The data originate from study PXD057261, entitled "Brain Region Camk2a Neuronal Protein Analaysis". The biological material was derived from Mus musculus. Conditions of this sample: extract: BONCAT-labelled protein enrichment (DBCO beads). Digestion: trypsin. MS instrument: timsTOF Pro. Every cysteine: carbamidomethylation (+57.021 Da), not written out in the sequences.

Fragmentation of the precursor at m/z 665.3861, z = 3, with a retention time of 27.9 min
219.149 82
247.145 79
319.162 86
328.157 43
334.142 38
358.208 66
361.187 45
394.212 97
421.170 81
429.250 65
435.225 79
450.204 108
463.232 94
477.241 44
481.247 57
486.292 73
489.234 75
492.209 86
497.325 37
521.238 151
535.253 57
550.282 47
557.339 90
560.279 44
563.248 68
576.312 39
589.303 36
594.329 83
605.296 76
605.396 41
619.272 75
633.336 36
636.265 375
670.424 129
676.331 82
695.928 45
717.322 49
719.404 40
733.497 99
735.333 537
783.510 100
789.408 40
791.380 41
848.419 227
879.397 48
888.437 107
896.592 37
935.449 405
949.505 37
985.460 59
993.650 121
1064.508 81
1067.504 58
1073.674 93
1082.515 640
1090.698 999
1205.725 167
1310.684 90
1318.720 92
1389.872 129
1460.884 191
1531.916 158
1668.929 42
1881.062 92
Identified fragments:
- internal DFA, 334.142
- y3, 358.208
- internal FAAA, 361.187
- internal SDFA, 421.170
- y9 2+, 497.325
- y5, 557.339
- b6, 605.296
- y6, 670.424
- b7, 676.331
- y7, 783.510
- b8, 789.408
- y8, 896.592
- y9, 993.650
- y10-NH3, 1073.674
- y10, 1090.698
- y11, 1205.725
- y14, 1460.884
- y15, 1531.916
- y18, 1881.062
Peptide call: LSDFAAALDPPLLIAKPNK
P(correct): 99%
PTMs: none; Chemical formula: C93H152N22O26; Bonds covered: 13 of 18; Neutral mass: 1993.136 Da; Order taken from the database: S2-F4, A15-K16, P17-K19